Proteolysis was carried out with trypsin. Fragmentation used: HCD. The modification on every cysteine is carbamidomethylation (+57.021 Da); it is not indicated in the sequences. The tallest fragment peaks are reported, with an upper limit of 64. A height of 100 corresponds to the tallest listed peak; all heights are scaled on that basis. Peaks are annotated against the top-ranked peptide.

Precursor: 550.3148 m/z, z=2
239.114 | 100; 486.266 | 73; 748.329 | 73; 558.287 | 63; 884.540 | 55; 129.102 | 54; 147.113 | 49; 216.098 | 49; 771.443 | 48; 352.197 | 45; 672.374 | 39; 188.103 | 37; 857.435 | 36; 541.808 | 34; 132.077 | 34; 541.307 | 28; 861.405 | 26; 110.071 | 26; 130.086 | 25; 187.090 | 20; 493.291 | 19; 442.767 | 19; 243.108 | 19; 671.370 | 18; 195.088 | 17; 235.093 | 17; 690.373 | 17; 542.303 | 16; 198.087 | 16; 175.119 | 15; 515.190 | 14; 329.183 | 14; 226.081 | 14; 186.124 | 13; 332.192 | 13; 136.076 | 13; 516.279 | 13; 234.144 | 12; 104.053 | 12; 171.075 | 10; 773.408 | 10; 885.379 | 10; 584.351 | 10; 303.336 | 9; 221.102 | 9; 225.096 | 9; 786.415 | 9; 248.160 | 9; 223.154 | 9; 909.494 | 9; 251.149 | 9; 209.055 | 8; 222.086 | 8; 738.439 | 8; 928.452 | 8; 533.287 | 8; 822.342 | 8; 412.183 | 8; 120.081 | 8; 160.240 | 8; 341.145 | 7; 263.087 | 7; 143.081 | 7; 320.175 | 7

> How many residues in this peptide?
10 residues in total.

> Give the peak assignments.
y1+ 147.11
y2+ 248.16
y5+ 516.28
y6+ 672.37
y7+ 771.44
y8+ 884.54
y8++ 442.77
y9++ 493.29
b2+ 216.10
b3+ 329.18
b5+ 584.35
y1-H2O+ 129.10
y1-NH3+ 130.09
b2-H2O+ 198.09
a2+ 188.10
prec-H2O++ 541.31
prec-NH3++ 541.81

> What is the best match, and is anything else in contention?
NTLVRPNGTK (high, 99%)